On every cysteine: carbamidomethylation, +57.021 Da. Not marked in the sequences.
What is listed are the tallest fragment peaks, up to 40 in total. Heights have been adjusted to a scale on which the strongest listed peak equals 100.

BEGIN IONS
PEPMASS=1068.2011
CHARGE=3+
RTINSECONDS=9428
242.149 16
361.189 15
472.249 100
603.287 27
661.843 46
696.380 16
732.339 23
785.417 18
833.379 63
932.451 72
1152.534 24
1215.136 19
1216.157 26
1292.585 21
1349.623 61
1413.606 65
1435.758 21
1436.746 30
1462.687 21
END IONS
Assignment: LAASEAATAISHQAIQILGGM[Oxidation]GYVTEMPAER
How sure: high
Alternative assignments: nothing close
PTMs: oxidation on M21
Monoisotopic mass: 3201.5798 Da
Explained intensity: 76%
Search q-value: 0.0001
Protein: Short-chain specific acyl-CoA dehydrogenase, mitochondrial (Acads, Q07417)
Residues the ladder does not order: L1-E5, A6-A14, Q16-L18, G19-M21, G22-Y23, M27-R31
Peak labels:
242.149,int(IQ)
472.249,b5
603.287,y5
661.843,b14 2+
732.339,y6
833.379,y7
932.451,y8
1152.534,y10
1349.623,y13-CH4SO
1413.606,y13
1435.758,b15

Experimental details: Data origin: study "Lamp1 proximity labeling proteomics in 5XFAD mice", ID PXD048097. Sampled organism(s): Mus musculus. The proteins had been digested by trypsin. Spectra from Q Exactive, fragmentation method HCD.